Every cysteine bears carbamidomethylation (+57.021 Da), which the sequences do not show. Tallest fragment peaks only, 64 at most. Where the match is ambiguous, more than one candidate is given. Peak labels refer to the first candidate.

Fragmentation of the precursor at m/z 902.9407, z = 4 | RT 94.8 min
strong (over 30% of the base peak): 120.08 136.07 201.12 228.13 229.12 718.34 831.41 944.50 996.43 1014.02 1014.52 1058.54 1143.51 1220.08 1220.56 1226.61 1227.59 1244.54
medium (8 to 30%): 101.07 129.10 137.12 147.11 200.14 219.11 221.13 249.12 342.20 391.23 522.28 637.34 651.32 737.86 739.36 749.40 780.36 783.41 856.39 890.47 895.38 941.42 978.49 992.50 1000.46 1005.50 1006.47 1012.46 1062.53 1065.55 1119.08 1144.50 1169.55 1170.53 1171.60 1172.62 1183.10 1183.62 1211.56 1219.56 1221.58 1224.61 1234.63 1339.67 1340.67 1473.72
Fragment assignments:
y1 +K: 147.11
y3 +MI: 391.23
y4 +M: 522.28
y5 +E: 651.32
y6 +E: 780.36
y7 +D: 895.38
y8 +T: 996.43
y9 +F: 1143.51
y10 +T: 1244.54
y21++: 1219.56
b7: 718.34
b8 +L: 831.41
b9 +L: 944.50
b10 +N: 1058.54
b18++: 978.49
b19++ +A: 1014.02
b20++ +P: 1062.53
b21++ +L: 1119.08
b22++ +Q: 1183.10
y1-H2O: 129.10
b19-NH3++: 1005.50
b23-H2O++: 1224.61
internal LN-CO: 200.14
internal FA: 219.11
internal TF-CO: 221.13
internal LN: 228.13
internal TF: 249.12
immonium Q: 101.07
immonium F: 120.08
b19++ isotope: 1014.52
Candidates, best first:
* KSSQSEALLNITNN[+0.9840]GIHFAPLQTFTDEEMMIK	leaning
* KSSQSEALLNITN[+0.9840]NGIHFAPLQTFTDEEMMIK	doubtful
The site of the modification is ambiguous.
From protein: Short/branched chain specific acyl-CoA dehydrogenase, mitochondrial (ACADSB, P45954)
Protein positions: 34-65
Measured neutral mass: 3607.734 Da

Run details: Taxon: Homo sapiens. Sample details: extract: whole proteome; method: triplex SILAC (light/medium/heavy), basic reversed-phase fractionation, Q Exactive; silac mix: light lenalidomide 1 uM, medium lenalidomide 10 uM, heavy DMSO; fraction: 18. Peptides were fragmented with HCD.